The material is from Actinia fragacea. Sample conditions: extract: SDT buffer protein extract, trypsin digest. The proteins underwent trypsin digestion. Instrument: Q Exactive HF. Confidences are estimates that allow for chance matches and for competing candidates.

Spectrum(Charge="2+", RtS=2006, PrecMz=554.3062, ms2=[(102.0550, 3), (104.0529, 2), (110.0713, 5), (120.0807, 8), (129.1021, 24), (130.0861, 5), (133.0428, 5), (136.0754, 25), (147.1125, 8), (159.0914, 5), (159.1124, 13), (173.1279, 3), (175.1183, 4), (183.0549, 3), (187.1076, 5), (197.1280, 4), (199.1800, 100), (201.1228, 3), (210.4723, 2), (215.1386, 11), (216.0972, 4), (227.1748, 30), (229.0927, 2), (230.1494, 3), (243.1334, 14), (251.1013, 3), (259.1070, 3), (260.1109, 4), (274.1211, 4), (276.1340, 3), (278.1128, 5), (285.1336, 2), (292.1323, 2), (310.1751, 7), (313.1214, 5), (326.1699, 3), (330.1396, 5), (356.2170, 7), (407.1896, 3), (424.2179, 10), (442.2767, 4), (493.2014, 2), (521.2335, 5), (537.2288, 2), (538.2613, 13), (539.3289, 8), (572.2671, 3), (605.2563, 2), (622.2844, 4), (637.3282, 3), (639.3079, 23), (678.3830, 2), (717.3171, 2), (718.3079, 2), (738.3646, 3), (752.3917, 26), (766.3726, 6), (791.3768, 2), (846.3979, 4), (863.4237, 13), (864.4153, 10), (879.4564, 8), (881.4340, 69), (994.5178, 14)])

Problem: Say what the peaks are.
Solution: 102.06 is imm. E; 129.10 is y1-H2O; 130.09 is y1-NH3; 136.08 is imm. Y; 147.11 is y1; 197.13 is int. LT-H2O; 199.18 is a2; 215.14 is int. LT; 216.10 is int. TN; 227.17 is b2; 229.09 is int. NN; 243.13 is int. IE; 278.11 is int. NY; 310.18 is y2; 330.14 is int. TNN; 356.22 is b3; 407.19 is y3-NH3; 424.22 is y3; 493.20 is int. TNNY; 521.23 is y4-NH3; 538.26 is y4; 622.28 is y5-NH3; 639.31 is y5; 752.39 is y6; 863.42 is y7-H2O; 864.42 is y7-NH3; 881.43 is y7; 994.52 is y8

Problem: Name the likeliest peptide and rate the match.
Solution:
1. IIELTNNYK (99%)